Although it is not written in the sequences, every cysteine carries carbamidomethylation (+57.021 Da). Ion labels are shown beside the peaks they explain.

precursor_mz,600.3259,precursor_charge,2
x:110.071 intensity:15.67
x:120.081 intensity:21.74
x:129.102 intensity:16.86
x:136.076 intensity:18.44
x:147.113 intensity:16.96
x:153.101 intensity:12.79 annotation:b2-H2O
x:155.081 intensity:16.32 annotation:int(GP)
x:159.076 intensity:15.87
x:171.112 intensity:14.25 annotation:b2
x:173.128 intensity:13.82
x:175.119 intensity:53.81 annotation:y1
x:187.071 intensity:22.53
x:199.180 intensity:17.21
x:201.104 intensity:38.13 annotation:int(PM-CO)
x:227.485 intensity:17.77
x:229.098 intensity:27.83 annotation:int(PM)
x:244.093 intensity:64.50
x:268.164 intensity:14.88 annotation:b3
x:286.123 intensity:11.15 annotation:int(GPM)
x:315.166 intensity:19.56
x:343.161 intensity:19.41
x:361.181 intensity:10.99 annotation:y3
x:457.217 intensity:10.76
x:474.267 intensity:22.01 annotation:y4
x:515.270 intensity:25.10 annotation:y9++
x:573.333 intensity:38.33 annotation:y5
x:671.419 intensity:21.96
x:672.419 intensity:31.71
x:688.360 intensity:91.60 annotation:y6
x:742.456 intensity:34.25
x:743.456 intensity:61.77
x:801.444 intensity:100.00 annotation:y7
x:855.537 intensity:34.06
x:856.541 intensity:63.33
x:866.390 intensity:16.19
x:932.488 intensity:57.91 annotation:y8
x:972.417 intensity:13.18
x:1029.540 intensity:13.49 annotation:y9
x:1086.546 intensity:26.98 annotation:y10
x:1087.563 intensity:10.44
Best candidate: LGPMLDVLADR (99%)
Modifications: none; Chemical formula: C52H90N14O16S; Matched intensity: 50%; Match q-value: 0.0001; From protein: Mannosyl-oligosaccharide glucosidase (MOGS, A0A3Q1M9D9); Organism: Bos taurus; Measured neutral mass: 1198.637 Da
Another precursor seems to contribute: DAGVIAGLNVLR/2 at m/z 599.35, with 187.07: b2; 244.09: b3; 343.16: b4; 671.42: y6; 742.46: y7; 855.54: y8

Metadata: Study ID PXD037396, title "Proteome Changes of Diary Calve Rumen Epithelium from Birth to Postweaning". The sample material stems from Bos taurus. Experimental condition: strain: Holstein; material: rumen epithelium. The protease used was trypsin. The instrument in this experiment was Q Exactive HF; ions were fragmented by HCD.